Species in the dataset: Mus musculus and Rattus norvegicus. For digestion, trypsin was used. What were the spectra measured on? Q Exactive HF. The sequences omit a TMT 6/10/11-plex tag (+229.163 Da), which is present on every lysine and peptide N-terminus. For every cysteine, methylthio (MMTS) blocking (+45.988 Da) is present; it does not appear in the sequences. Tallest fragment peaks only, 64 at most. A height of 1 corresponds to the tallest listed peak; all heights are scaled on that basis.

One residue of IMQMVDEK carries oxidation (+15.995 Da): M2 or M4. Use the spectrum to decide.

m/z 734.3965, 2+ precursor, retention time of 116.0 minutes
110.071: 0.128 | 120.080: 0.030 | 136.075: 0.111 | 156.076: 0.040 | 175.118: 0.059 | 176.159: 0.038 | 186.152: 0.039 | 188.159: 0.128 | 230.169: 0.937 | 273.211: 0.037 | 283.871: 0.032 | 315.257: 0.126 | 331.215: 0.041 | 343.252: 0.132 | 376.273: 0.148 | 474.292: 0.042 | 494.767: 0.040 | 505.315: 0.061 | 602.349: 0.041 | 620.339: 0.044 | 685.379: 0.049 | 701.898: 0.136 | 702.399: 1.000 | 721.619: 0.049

IMQM(+15.99)VDEK, with M4 as the site. What is seen for b2 at 474.292 and b3 at 602.349 fits M4 and does not fit M2.

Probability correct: 99%
Annotated peaks: 230.17 intact tag, 315.26 a1, 343.25 b1, 376.27 y1, 474.29 b2, 505.32 y2, 602.35 b3, 620.34 y3, 702.40 precursor-CH4SO^2